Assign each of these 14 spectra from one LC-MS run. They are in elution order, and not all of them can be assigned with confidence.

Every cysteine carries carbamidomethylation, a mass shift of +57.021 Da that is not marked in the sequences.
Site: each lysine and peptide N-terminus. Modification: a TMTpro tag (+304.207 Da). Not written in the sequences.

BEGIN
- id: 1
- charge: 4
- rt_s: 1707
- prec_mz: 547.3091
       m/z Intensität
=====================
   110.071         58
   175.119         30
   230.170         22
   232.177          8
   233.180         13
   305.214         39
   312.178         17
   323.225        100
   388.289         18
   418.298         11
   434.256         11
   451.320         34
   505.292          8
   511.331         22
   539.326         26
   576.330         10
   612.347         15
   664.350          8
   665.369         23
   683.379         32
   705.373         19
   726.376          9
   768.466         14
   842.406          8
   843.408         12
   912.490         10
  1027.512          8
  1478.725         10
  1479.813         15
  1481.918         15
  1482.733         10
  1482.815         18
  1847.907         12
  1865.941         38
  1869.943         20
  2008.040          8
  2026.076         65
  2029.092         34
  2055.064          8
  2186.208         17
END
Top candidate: no peptide assigned
Measured neutral mass: 2185.207 Da

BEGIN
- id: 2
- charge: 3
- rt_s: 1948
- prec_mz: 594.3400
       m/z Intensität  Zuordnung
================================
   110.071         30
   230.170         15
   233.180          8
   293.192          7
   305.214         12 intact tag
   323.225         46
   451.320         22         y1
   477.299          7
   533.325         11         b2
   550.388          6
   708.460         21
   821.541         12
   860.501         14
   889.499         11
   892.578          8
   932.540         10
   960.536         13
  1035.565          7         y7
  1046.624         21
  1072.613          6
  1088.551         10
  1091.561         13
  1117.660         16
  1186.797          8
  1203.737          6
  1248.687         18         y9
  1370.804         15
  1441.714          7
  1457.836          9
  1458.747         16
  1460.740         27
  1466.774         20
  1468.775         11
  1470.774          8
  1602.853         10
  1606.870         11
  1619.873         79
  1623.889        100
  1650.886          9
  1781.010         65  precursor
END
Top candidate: IDGRPTEAEGK
Est. probability: 0.45
Lower-ranked matches: -
Measured neutral mass: 1779.998 Da

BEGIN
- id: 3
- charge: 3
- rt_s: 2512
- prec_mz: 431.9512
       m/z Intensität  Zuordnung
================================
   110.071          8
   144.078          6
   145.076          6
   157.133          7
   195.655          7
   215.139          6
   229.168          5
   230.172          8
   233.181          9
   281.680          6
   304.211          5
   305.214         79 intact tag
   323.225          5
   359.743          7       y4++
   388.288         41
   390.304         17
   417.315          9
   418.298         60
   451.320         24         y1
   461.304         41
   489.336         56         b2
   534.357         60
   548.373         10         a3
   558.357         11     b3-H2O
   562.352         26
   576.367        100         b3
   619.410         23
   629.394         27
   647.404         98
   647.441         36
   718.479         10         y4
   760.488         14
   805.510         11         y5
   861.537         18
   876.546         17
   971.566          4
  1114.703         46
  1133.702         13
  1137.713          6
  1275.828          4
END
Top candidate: AISPVAK
Est. probability: 0.15
Lower-ranked matches: LTGIGPK (0.15); IASPVAK (0.15)
Measured neutral mass: 1292.832 Da

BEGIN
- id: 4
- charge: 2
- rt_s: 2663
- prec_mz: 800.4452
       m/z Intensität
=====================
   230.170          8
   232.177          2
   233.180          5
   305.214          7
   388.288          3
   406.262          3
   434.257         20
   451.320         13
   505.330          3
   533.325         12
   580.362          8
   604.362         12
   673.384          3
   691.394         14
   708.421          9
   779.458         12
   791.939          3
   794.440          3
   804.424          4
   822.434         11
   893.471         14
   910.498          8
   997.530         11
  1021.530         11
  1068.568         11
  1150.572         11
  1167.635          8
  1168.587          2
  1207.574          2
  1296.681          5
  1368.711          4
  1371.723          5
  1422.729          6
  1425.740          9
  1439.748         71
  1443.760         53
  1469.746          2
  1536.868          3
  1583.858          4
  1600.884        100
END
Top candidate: no peptide assigned
Measured neutral mass: 1598.876 Da

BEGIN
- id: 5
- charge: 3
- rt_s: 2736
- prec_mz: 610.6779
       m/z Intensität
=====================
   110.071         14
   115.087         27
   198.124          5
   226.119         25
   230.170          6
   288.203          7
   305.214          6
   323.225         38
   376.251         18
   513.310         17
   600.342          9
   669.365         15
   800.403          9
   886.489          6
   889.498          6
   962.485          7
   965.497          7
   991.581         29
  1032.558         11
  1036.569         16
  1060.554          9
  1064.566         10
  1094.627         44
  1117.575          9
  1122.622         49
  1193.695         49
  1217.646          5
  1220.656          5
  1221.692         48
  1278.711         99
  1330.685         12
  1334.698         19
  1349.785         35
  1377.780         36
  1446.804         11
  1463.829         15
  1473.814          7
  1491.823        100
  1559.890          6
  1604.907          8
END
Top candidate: none found
Measured neutral mass: 1829.012 Da

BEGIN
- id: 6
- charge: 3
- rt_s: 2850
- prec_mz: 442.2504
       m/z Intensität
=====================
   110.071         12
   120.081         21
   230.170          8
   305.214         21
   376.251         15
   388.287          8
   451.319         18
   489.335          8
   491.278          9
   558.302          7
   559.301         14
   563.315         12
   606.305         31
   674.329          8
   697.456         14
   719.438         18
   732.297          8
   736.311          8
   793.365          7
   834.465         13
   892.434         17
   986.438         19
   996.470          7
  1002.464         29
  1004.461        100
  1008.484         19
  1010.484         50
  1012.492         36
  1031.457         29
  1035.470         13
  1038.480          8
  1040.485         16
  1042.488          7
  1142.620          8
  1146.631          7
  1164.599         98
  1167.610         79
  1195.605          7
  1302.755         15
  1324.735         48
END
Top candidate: no confident match
Measured neutral mass: 1323.729 Da

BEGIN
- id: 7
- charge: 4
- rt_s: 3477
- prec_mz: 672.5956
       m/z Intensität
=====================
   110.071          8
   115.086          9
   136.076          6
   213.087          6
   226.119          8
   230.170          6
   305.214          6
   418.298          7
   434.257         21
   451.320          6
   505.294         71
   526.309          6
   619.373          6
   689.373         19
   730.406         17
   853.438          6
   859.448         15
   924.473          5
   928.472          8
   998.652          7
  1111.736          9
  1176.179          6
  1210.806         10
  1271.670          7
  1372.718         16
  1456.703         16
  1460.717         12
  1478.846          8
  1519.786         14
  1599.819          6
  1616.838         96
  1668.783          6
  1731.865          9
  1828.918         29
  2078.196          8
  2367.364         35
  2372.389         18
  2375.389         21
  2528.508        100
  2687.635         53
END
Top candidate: none found
Measured neutral mass: 2686.353 Da

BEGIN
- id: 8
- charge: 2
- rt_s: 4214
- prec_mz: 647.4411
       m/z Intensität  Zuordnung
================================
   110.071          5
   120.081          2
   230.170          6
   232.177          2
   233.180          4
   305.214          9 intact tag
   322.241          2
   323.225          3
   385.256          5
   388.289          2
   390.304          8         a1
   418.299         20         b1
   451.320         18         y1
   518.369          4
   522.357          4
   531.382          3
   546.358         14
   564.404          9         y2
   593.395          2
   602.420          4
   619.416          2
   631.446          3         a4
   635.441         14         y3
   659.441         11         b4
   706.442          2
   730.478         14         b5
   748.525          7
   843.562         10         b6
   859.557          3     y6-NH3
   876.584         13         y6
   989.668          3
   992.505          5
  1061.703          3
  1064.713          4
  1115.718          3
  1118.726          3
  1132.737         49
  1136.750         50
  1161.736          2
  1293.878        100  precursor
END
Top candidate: LVAAALK
Est. probability: 0.40
Lower-ranked matches: -
Measured neutral mass: 1292.868 Da

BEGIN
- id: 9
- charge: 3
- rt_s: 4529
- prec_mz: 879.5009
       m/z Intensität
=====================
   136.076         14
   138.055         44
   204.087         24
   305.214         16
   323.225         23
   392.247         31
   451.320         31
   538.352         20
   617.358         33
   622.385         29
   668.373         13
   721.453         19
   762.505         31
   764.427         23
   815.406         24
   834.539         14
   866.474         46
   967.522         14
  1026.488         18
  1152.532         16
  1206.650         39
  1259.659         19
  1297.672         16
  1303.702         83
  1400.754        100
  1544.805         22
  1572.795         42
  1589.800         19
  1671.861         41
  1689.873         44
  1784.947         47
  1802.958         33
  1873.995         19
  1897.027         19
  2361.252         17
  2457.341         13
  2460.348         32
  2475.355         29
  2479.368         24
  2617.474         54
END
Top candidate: no reliable match
Measured neutral mass: 2635.481 Da

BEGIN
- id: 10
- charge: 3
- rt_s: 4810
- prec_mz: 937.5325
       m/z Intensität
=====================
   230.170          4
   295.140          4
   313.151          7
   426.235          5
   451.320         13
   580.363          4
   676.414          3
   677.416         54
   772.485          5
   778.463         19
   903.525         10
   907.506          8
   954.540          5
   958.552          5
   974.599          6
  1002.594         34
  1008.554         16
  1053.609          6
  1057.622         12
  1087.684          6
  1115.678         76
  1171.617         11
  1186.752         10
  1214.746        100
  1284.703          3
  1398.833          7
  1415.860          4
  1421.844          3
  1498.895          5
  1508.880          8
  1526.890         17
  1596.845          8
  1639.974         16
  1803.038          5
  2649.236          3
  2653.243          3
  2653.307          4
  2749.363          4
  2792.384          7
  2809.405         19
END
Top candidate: no reliable match
Measured neutral mass: 2809.576 Da

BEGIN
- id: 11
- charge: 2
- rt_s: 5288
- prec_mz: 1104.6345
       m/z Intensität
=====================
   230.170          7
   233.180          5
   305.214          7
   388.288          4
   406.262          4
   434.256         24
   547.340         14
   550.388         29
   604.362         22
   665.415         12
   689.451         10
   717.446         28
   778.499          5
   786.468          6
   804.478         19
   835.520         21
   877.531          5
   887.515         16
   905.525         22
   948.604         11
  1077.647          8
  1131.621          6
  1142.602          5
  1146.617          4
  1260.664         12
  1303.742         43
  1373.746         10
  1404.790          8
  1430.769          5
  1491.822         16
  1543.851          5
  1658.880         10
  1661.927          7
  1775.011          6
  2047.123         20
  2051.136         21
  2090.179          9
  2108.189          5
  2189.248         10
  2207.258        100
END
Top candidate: no reliable match
Measured neutral mass: 2207.254 Da

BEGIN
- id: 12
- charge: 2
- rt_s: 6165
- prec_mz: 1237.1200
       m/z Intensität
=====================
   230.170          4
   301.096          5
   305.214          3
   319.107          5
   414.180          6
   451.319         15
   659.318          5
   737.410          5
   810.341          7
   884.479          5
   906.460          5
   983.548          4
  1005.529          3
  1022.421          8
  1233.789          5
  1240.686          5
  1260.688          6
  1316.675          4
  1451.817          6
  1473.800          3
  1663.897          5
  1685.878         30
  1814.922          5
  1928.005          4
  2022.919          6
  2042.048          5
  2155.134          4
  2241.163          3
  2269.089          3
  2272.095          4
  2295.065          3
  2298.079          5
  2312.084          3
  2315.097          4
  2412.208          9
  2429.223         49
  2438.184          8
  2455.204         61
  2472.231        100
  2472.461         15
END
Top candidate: no reliable match
Measured neutral mass: 2472.225 Da

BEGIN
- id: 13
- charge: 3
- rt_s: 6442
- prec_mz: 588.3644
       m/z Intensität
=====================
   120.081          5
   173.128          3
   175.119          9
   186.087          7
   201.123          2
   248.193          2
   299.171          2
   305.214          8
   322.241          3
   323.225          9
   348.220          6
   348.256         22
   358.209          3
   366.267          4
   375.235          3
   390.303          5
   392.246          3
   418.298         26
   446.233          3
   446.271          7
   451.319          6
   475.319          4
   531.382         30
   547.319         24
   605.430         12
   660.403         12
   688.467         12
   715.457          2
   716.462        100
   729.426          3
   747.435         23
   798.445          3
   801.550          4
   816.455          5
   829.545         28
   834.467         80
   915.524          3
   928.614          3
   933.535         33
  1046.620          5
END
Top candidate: no peptide assigned
Measured neutral mass: 1762.071 Da

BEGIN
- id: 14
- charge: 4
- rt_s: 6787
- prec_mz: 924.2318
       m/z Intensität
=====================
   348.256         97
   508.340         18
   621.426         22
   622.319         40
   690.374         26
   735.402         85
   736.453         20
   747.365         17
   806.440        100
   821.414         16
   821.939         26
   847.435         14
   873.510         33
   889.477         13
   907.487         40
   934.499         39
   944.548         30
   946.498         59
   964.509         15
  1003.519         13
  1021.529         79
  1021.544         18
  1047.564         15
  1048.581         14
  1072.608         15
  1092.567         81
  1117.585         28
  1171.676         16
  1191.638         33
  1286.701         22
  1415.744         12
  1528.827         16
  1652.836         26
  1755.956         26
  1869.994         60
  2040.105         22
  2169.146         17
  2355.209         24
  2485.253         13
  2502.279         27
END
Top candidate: unidentified
Measured neutral mass: 3692.898 Da

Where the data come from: This sample is of Rattus norvegicus origin. Sample conditions: material: hippocampus; time: aged (70 weeks old at start); tmt mix: ethanol gavage and water gavage rats; fraction: 21. The proteins underwent trypsin digestion. The spectra were recorded on Q Exactive HF.